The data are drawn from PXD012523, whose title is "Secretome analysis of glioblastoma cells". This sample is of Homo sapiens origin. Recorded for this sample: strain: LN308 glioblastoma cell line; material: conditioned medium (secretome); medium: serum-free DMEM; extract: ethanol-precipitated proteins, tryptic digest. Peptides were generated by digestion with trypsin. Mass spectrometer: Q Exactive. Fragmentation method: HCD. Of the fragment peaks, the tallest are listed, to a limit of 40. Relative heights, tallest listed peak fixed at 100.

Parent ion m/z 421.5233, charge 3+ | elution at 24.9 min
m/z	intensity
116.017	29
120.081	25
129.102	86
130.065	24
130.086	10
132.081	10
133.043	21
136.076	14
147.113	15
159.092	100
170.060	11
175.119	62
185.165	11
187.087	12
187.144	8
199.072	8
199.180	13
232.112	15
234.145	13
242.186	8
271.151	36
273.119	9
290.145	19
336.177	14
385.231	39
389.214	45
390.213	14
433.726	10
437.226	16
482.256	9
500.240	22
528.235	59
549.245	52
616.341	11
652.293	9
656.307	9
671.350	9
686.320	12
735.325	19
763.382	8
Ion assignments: 175.119 [y1 +R]; 290.145 [y2 +D]; 389.214 [y3 +V]; 549.245 [y4 +C(+57.02)]; 735.325 [y5 +W]; 271.151 [b2 +(+57.02)-RG]; 528.235 [b4 +PC(+57.02)]; 273.119 [y2-NH3]; 500.240 [a4]; 133.043 [imm C(cam)]; 159.092 [imm W]
Likeliest peptide: (+57.02)-RGPC(+57.02)WC(+57.02)VDR
Conf.: 70%
Observed mass: 1261.548 Da